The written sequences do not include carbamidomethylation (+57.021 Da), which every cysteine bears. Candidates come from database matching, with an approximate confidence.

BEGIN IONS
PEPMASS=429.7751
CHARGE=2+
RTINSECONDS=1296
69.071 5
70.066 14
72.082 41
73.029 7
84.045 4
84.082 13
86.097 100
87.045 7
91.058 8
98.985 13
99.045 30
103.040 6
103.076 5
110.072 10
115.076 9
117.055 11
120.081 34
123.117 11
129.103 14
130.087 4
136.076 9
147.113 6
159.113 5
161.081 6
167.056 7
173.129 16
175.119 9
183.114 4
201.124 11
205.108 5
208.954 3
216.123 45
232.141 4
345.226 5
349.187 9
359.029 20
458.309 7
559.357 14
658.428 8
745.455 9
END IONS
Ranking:
* ISVTLLGR 99%
PTMs: none | Formula: C38H71N11O11 | Monoisotopic mass: 857.5335 Da | Precursor error: +2.6 ppm | Intensity explained: 41% | Bonds covered: 7 of 7 | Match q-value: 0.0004 | From protein: DUF1440 domain-containing protein (NITMOv2_4147, A0A0K2GI48) | Taxon: Nitrospira moscoviensis | Observed mass: 857.536 Da
Ions assigned: [(72.082, "V immonium"), (86.097, "L/I immonium"), (173.129, "a2"), (175.119, "y1"), (183.114, "b2-H2O"), (201.124, "b2"), (232.141, "y2"), (345.226, "y3"), (458.309, "y4"), (559.357, "y5"), (658.428, "y6"), (745.455, "y7")]

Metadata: The sample was sourced from Nitrospira moscoviensis. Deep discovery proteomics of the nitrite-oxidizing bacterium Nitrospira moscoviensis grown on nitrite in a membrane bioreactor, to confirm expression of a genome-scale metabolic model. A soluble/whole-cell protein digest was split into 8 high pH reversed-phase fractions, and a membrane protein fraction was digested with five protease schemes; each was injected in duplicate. Experimental condition: strain: M-1; genome: NZ_CP011801.1; material: cells; medium: NOB mineral salts medium with nitrite; setting: membrane bioreactor, steady state; extract: membrane protein fraction (DDM solubilised). Cleaved with trypsin. Acquisition instrument: Q Exactive.